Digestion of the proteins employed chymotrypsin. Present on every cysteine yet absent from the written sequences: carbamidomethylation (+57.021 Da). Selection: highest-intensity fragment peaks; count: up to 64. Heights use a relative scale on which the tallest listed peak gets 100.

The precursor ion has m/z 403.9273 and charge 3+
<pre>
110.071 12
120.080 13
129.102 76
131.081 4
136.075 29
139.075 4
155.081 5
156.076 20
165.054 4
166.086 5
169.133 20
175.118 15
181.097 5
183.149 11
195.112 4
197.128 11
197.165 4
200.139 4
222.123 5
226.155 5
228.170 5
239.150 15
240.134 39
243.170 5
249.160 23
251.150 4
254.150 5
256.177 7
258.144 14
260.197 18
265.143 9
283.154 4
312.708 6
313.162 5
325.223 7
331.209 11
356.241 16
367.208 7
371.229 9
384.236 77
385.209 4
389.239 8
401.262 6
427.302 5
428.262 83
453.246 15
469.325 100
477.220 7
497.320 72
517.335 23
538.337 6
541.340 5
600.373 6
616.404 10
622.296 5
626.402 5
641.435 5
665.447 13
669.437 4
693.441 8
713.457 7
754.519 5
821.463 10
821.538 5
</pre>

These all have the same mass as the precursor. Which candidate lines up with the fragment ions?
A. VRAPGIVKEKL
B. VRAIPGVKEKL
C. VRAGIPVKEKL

C. Count the b and y ions that match: 7 for A, 7 for B and 10 for C.

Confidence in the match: very high
Labelled peaks:
mz,ion
120.080,b2-NH3 2+
239.150,b2-NH3
243.170,y2-NH3
256.177,b2
260.197,y2
325.223,internal PVK
356.241,a4
367.208,b4-NH3
371.229,y3-H2O
384.236,b4
389.239,y3
469.325,a5
497.320,b5
517.335,y4
616.404,y5
665.447,a7
693.441,b7
713.457,y6
821.538,b8